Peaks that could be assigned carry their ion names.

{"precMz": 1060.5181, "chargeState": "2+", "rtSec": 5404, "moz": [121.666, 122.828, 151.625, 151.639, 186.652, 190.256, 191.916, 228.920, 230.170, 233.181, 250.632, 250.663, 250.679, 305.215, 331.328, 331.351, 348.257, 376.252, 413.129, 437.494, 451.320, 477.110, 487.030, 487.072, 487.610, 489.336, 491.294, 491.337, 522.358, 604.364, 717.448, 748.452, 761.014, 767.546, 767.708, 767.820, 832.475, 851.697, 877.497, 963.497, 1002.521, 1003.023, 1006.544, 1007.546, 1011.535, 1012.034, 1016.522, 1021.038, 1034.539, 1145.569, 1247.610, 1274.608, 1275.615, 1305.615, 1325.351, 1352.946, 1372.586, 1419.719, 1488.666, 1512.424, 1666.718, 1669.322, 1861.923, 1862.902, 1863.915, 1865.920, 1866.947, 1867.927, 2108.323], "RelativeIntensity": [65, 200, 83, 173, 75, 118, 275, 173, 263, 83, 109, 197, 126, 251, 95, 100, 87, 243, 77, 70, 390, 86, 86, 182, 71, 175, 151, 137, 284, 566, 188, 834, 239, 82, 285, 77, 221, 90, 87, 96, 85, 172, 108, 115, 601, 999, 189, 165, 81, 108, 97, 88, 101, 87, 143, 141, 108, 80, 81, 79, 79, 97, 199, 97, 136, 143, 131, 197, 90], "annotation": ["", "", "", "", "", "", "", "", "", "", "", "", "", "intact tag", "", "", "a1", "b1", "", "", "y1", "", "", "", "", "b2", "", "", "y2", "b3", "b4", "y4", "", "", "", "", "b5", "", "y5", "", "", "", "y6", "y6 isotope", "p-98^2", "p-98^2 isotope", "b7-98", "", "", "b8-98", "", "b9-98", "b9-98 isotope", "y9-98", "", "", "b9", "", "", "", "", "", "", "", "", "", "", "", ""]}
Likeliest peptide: [+304.2071]-ALDIDS[+79.9663]DEEPEAK[+304.2071]
Conf.: confident
PTMs: a TMTpro tag on the N-terminus, phosphorylation on S6 and a TMTpro tag on K13
Formula: C75[13C]14H145N16[15N]4O36P
Theoretical neutral mass: 2119.0219 Da
Precursor error: -0.1 ppm
Cleavages seen: 10 of 12
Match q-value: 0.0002
Protein match: Rho guanine nucleotide exchange factor 26 (Arhgef26, D3YYY8)
Location: 385-397
Taxon: Mus musculus

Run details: The sample originates from Mus musculus. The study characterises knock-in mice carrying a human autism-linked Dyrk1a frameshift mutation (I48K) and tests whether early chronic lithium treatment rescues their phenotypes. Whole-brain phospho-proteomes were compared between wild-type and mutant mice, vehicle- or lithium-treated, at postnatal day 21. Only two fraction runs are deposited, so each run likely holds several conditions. Sample conditions: material: whole brain; time: postnatal day 21; extract: phosphopeptide immunoaffinity enrichment. Digestion enzyme: trypsin. Instrument and fragmentation method: Orbitrap Fusion, HCD.